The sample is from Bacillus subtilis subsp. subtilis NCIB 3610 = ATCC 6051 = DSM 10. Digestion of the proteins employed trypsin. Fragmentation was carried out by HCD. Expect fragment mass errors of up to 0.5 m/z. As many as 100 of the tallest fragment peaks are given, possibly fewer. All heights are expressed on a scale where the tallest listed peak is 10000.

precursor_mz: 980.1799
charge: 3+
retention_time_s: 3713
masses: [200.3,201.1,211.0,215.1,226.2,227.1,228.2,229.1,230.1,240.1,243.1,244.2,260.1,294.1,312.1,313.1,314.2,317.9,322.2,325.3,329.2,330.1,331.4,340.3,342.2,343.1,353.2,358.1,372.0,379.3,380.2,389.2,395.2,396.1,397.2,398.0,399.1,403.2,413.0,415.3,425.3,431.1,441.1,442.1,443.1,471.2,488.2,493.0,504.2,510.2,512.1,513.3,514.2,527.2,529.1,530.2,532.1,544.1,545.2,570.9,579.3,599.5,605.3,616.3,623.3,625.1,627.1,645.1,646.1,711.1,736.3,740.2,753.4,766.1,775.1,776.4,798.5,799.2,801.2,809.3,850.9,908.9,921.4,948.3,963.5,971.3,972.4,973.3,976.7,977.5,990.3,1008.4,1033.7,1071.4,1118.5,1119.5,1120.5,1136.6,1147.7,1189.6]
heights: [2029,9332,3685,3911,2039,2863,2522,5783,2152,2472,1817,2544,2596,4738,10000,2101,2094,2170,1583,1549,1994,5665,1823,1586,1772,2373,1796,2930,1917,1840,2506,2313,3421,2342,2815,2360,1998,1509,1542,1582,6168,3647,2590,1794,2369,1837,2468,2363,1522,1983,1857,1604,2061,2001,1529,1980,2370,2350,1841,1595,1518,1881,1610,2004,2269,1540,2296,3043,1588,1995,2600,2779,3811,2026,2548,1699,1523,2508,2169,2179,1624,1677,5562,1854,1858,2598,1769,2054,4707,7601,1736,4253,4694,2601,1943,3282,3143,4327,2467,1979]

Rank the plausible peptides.
EVTISDDLIGSLFQNAVQSPAHQVEIK (very high)

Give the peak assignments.
- a2, 201.1
- b2-H2O, 211.0
- b2, 229.1
- y2-NH3, 243.1
- y2, 260.1
- b3, 330.1
- y3, 389.2
- b4, 443.1
- y4-NH3, 471.2
- y4, 488.2
- b5, 530.2
- y5, 616.3
- b6, 645.1
- b6 isotope, 646.1
- y13 2+, 711.1
- y6-NH3, 736.3
- y6, 753.4
- y14 2+, 775.1
- y8, 921.4
- y18 2+, 977.5
- y9, 1008.4
- y19 2+, 1033.7
- y10-NH3, 1119.5
- y10, 1136.6
- y21 2+, 1147.7

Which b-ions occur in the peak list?
b2, b3, b4, b5 and b6.

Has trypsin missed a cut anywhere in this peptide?
No missed sites.

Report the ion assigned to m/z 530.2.
The peak at m/z 530.2 comes from b5, that is, the first 5 residues (EVTIS), charge 1+.

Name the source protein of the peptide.
ECF RNA polymerase sigma factor SigM (sigM, O07582), residues 73 to 99.